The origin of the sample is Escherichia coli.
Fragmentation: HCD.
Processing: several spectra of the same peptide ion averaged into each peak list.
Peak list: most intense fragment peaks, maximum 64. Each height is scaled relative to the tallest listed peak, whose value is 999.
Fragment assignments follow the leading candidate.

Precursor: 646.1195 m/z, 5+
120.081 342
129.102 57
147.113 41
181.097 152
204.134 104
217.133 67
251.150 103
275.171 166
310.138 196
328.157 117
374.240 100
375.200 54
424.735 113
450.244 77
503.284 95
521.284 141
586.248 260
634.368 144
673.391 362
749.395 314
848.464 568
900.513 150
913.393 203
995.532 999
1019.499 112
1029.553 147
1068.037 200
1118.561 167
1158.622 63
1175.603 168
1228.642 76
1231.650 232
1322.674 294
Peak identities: 147.113: y1+, 204.134: y2+, 275.171: y3+, 374.240: y4+, 503.284: y5+, 673.391: y7+, 900.513: y9+, 1029.553: y10+, 1228.642: y12+, 1068.037: y21++, 1118.561: y22++, 1231.650: y24++, 129.102: y1-H2O+, 120.081: immonium F
Putative peptide: C[+57.0215]EFDNVLLTPHIGGSTQEAQENIGLEVAGK
Chance of being right: 90%
Modified residues: carbamidomethylation on C1
From protein: D-3-phosphoglycerate dehydrogenase (serA, P0A9T0)
Organism: Escherichia coli